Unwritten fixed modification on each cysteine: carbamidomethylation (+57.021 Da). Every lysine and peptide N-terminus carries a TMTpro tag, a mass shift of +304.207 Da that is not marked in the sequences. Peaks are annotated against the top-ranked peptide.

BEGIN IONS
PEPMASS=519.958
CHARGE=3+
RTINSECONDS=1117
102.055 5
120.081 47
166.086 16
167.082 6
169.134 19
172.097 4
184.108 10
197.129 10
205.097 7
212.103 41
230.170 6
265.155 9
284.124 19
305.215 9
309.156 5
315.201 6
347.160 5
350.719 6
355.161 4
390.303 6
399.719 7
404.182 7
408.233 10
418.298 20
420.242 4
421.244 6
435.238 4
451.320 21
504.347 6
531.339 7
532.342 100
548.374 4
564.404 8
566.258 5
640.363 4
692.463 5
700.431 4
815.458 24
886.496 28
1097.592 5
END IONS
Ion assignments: 166.086 (y1); 265.155 (y2); 418.298 (b1); 532.342 (b2); 700.431 (b4); 815.458 (b5); 886.496 (b6); 1097.592 (b8); 390.303 (a1); 504.347 (a2); 169.134 (internal-PV-CO); 184.108 (internal-NP-CO); 197.129 (internal-PV); 212.103 (internal-NP); 284.124 (internal-PAD); 309.156 (internal-PNP); 355.161 (internal-PADA); 566.258 (internal-PADAPN); 120.081 (immonium F); 305.215 (whole tag)
First choice: LNPADAPNPVVF
P(correct): 99%
Modified residues: only the fixed ones
Calculated mass: 1556.8523 Da
Explained intensity: 74%
Cleavages seen: 8 of 11
Neutral mass: 1556.852 Da
Specificity: one end was not made by the enzyme

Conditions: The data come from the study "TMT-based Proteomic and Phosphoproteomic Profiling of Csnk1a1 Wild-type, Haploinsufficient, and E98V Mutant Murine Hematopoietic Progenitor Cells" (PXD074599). Sample from Mus musculus. SDS lysis, PAC/SP3 Lys-C/trypsin digestion, TMTpro 16-plex labelling and pooling, Ti-IMAC phosphoenrichment, high-pH fractionation (46 proteome or 12 phospho fractions), Evosep One 60 SPD, Orbitrap Exploris 480 positive Top10 DDA with HCD. Sample conditions: material: hematopoietic progenitor cells; extract: total proteome; mixed genotypes: Csnk1a1 wild type, heterozygous floxed, haploinsufficient, E98V mutant; fraction: 28. Digest: trypsin. Fragmentation: HCD; instrument: Orbitrap Exploris 480.